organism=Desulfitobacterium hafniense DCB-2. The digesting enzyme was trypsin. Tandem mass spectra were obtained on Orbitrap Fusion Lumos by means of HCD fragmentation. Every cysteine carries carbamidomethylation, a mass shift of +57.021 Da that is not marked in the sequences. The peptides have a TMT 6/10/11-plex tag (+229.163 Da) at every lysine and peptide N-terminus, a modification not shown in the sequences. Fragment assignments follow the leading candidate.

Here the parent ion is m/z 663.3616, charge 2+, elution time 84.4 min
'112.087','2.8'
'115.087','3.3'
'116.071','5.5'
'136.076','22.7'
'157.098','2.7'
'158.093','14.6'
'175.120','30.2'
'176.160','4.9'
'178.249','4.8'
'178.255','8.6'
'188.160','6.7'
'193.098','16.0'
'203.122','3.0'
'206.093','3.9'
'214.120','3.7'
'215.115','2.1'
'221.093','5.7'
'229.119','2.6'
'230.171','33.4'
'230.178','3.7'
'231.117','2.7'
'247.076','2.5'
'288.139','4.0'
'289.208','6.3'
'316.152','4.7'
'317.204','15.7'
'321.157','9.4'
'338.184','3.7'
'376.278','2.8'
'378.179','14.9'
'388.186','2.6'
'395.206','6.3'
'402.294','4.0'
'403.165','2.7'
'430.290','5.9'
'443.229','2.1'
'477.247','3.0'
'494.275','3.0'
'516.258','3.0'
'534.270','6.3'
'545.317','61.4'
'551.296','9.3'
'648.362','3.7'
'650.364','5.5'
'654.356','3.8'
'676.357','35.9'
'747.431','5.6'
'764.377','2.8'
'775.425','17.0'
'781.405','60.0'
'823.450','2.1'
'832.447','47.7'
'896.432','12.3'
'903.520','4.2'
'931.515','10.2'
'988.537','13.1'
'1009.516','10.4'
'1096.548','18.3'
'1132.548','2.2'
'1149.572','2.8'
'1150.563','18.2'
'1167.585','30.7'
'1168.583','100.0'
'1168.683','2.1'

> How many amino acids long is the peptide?
10 residues in total.

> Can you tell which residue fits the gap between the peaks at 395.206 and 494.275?
gap=99.069; residue=valine (V); residue mass=99.068

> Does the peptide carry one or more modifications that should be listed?
Negative.

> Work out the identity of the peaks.
175.12 → y1+ +R
338.18 → y2+ +Y
395.21 → y3+ +G
494.28 → y4+ +V
551.30 → y5+ +G
650.36 → y6+ +V
781.41 → y7+ +M
896.43 → y8+ +D
1009.52 → y9+ +L
317.20 → b1+ +S
430.29 → b2+ +L
545.32 → b3+ +D
676.36 → b4+ +M
775.43 → b5+ +V
832.45 → b6+ +G
931.52 → b7+ +V
988.54 → b8+ +G
158.09 → y1-NH3+
321.16 → y2-NH3+
378.18 → y3-NH3+
477.25 → y4-NH3+
534.27 → y5-NH3+
764.38 → y7-NH3+
289.21 → a1+
402.29 → a2+
648.36 → a4+
747.43 → a5+
903.52 → a7+
654.36 → prec-H2O++
157.10 → int VG
193.10 → int GY-CO
203.12 → int MV-CO
214.12 → int GVG
221.09 → int GY
229.12 → int LD
231.12 → int MV
247.08 → int DM
288.14 → int MVG
403.17 → int DMVG
112.09 → immonium R-NH3
136.08 → immonium Y
230.17 → cleaved tag

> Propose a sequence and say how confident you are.
#1 SLDMVGVGYR [99%]